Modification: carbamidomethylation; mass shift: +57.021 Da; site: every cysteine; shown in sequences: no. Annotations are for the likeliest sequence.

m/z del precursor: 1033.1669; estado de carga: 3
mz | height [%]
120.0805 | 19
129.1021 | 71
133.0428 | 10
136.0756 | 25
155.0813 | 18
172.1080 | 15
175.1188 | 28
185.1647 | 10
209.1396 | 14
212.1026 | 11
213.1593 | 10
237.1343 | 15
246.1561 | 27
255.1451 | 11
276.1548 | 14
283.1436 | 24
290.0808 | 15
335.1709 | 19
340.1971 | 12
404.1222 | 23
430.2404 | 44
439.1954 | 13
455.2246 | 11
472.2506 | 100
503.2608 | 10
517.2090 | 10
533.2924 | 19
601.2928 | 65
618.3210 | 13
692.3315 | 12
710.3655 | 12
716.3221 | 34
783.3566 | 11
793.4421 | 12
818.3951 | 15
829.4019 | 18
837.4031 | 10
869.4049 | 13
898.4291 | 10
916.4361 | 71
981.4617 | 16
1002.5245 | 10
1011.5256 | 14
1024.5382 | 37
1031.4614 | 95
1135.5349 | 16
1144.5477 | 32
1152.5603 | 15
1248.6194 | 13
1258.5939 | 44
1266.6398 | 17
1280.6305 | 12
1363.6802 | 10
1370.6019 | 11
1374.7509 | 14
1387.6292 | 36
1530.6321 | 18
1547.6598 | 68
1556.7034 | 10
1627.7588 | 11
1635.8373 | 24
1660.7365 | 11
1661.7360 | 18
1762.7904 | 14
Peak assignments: y4 (472.2506) | y9 (1031.4614) | y8 (916.4361) | y13 (1547.6598) | y5 (601.2928) | y11 (1258.5939) | y12 (1387.6292) | y6 (716.3221) | y10 (1144.5477) | y1 (175.1188) | y2 (246.1561) | imm(Y) (136.0756) | internal CEN (404.1222) | b2 (335.1709) | y13-NH3 (1530.6321) | y7 (829.4019) | y14 M+1 (1661.7360) | b9-NH3 (1135.5349) | b1 (172.1080) | internal CE (290.0808) | b9 (1152.5603) | b10-NH3 (1248.6194) | internal PNK (340.1971) | b12-H2O++ (710.3655) | y4-NH3 (455.2246) | y12-NH3 (1370.6019) | y14 (1660.7365) | internal PN (212.1026) | internal VI-CO (185.1647) | internal VI (213.1593) | imm(C(cam)) (133.0428) | y8-H2O (898.4291) | internal YPNK (503.2608) | internal LCEN (517.2090)
Leading candidate: [Carbamyl]-KYPNKYESVIATLCENLDSLDEPEAR - 99%
Mods: carbamylation on the N-terminus | Elemental formula: C133H209N35O48S | Precursor mass error: +2.5 ppm | Matched intensity: 63% | Bonds covered: 16 of 25 | Source protein: AP-1 complex subunit beta-1 (AP1B1, Q10567) | Location: 420-445 | Neutral mass: 3096.479 Da | Residues the ladder does not order: P3-V9, I10-T12, P23-E24

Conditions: The sample was sourced from Homo sapiens. Sample details: clinical group: histologically normal; time: fetal; material: testis; extract: basic reversed-phase peptide fractionation; method: basic reversed-phase fractionation, LTQ Orbitrap Elite; fraction: 05. The proteins were cleaved with trypsin. Fragmentation | HCD.